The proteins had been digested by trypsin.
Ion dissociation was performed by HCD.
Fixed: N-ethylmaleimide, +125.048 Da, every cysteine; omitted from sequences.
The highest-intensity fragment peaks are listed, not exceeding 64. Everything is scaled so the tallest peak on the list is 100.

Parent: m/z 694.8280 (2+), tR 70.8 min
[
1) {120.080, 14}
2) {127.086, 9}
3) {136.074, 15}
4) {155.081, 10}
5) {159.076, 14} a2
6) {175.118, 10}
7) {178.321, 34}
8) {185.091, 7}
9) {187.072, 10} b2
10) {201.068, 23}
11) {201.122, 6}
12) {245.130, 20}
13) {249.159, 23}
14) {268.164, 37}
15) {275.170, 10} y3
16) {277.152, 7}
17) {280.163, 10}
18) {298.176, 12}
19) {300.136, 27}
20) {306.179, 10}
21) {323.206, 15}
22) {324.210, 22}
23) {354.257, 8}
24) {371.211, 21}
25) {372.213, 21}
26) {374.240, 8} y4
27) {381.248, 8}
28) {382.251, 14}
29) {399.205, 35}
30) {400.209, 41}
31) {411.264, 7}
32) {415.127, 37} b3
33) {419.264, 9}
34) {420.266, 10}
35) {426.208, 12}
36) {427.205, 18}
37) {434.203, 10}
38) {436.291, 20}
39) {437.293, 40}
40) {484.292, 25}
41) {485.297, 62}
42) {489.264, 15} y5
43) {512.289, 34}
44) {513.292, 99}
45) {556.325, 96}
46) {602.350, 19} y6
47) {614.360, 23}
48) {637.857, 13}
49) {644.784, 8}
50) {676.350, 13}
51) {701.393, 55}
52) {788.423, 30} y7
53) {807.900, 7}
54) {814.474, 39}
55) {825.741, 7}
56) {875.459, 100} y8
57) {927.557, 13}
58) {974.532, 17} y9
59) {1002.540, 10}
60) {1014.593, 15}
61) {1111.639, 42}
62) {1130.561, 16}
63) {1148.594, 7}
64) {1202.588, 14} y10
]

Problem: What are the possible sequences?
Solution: GECVSWIDVAGK, confident

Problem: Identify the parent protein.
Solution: BY PROTMAP: gi|342320670|gb|EGU12609.1| Proteophosphoglycan ppg4 [Rhodotorula glutinis ATCC 204091] (FGENESH: predicted gene_1.681, A0A0K3C8L8, Rhodotorula toruloides), residues 461 to 472 (shared; other genes: 2).

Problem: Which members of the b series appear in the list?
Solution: b2 and b3.

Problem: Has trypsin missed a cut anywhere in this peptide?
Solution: Count: 0.